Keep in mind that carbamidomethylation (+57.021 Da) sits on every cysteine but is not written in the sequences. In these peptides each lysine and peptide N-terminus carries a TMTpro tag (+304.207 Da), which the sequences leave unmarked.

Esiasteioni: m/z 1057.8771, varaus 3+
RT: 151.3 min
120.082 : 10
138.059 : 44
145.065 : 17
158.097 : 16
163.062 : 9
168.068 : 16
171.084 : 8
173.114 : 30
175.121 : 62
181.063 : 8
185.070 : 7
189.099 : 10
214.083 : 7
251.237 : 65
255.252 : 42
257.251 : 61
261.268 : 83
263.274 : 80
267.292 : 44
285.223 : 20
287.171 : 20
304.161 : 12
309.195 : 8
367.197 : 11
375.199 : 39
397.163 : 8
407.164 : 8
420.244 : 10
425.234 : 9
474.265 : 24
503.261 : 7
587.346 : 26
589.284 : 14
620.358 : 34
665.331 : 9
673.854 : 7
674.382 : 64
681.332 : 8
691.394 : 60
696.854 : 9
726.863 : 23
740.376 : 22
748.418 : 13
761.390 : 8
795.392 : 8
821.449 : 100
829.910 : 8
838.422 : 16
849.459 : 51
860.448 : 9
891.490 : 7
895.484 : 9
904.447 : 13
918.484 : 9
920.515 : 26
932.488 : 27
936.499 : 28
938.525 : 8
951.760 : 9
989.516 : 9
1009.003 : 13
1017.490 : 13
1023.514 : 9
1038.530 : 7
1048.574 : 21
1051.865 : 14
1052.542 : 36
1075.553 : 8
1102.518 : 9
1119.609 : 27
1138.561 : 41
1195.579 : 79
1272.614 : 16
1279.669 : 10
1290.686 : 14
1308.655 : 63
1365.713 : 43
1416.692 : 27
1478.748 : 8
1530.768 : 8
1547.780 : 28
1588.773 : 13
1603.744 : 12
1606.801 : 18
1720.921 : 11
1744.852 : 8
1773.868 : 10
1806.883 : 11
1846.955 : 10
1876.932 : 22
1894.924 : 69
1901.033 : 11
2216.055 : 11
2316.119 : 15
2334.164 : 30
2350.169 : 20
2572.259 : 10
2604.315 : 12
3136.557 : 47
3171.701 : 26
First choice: DSLAGTSSDGLGSLQNSGTAQVFSLVAER
Assignment confidence: high, 99%
Calculated monoisotopic mass: 3170.6016 Da | Precursor error: +2.5 ppm | Matched intensity: 47% | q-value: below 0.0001 | Order taken from the database: S2-L3, G12-S13, N16-S17, G18-T19
Annotation:
821.45: y7
1195.58: b10
1894.92: b17
674.38: y6
1308.66: b11
175.12: y1
691.39: b4
849.46: b6
1138.56: b9
375.20: y3
620.36: b3
2334.16: b22-NH3
1547.78: b14-H2O
936.50: b7
1119.61: y10
932.49: y18++
920.52: y8
587.35: y5
474.27: y4
1876.93: b17-H2O
1048.57: y9
1606.80: y15
1051.87: precursor-H2O+++
1009.00: y20-NH3++
748.42: b5
304.16: y2
420.24: b1
120.08: immonium F
1846.96: y18-NH3
1023.51: b8
918.48: b7-H2O
860.45: y16++
795.39: y15-NH3++
1478.75: y14
673.85: y13-H2O++

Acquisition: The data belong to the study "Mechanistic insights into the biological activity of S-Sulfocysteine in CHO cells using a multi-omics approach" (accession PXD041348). Biological source: Cricetulus griseus. Sample details: run type: fraction series; strain: CHO-K1 GS; material: cells; extract: tryptic peptides, high pH reversed-phase fraction; fraction: fraction 3. Protease for the digest: trypsin. Instrument for these spectra: timsTOF Pro.